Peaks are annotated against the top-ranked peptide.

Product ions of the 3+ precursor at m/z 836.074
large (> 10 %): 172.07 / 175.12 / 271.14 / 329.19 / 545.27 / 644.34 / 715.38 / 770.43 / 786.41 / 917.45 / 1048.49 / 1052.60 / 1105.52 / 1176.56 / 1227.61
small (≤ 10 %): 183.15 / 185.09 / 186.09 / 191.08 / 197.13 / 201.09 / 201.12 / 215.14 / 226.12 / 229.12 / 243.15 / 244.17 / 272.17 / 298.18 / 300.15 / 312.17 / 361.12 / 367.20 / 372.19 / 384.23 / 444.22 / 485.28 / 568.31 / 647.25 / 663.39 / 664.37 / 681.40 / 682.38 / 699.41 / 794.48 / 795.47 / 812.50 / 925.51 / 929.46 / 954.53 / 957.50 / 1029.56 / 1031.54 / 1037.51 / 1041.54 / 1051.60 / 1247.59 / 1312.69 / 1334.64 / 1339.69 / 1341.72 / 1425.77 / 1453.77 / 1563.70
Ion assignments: {"175.12": "y1 +R", "272.17": "y2 +P", "329.19": "y3 +G", "444.22": "y4 +D", "545.27": "y5 +T", "644.34": "y6 +V", "715.38": "y7 +A", "786.41": "y8 +A", "917.45": "y9 +M", "1048.49": "y10 +M", "1105.52": "y11 +G", "1176.56": "y12 +A", "1247.59": "y13 +A", "1563.70": "y17", "172.07": "b2 +GN", "271.14": "b3 +V", "384.23": "b4 +L", "485.28": "b5 +T", "699.41": "b7 +TL", "812.50": "b8 +L", "312.17": "y3-NH3", "367.20": "b4-NH3", "568.31": "b6-H2O", "681.40": "b7-H2O", "682.38": "b7-NH3", "794.48": "b8-H2O", "795.47": "b8-NH3", "925.51": "b9-H2O", "243.15": "a3", "197.13": "int. LT-H2O", "201.12": "int. VT", "215.14": "int. LT", "361.12": "int. MGGD"}
Hits: {"GNVLTTLLMGGDSAAGMMAAVTDGPR": 0.99}
Modified residues: none
Elemental formula: C103H176N30O36S3
Monoisotopic mass: 2505.2026 Da
Measured neutral mass: 2505.200 Da
Residues the ladder does not order: G1-N2, T6-L7, G10-S13

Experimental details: The sample was prepared from Streptomyces rimosus subsp. rimosus. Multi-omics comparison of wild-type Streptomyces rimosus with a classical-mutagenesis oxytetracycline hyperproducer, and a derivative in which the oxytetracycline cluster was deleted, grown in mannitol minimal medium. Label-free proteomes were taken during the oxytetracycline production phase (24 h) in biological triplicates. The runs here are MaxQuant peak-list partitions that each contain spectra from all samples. Recorded for this sample: material: cells. The peptides result from digestion with trypsin. Source instrument: Q Exactive HF. Fragment peaks have been charge-reduced to 1+ wherever their charge could be determined.